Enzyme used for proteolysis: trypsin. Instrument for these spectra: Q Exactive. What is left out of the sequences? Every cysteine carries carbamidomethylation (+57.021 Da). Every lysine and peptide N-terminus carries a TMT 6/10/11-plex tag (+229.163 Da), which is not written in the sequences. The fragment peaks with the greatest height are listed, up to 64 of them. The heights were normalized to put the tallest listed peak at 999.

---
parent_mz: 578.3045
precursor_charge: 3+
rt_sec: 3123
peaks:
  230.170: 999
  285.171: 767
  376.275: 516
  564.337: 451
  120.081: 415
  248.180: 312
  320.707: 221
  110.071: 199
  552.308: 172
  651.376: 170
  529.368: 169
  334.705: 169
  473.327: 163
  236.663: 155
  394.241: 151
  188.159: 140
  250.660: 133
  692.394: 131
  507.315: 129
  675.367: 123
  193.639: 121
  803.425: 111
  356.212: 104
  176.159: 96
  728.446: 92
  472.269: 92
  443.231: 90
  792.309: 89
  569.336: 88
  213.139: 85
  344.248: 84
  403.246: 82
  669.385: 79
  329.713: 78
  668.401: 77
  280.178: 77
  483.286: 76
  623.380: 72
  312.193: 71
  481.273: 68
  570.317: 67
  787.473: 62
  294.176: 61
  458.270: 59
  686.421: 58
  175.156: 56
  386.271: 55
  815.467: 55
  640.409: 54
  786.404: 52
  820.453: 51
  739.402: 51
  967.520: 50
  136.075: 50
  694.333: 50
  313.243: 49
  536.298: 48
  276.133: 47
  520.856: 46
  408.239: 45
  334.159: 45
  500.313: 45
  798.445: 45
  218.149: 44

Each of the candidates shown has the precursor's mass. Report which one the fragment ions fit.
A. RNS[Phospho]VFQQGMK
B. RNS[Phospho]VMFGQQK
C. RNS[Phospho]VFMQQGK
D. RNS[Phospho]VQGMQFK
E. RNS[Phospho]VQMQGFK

Candidate A.

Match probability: 99%
Fragment assignments: 120.081: Imm-F | 193.639: b1^2 | 230.170: cleaved tag | 250.660: b2^2 | 276.133: internal FQ | 285.171: b3-H3PO4^2 | 334.159: b3^2 | 334.705: b4-H3PO4^2 | 376.275: y1 | 386.271: b1 | 408.239: b5-H3PO4^2 | 472.269: b6-H3PO4^2 | 483.286: b2-NH3 | 500.313: b2 | 507.315: y2 | 536.298: b7-H3PO4^2 | 564.337: y3 | 569.336: b3-H3PO4 | 668.401: b4-H3PO4 | 675.367: y4-NH3 | 692.394: y4 | 803.425: y5-NH3 | 815.467: b5-H3PO4 | 820.453: y5 | 967.520: y6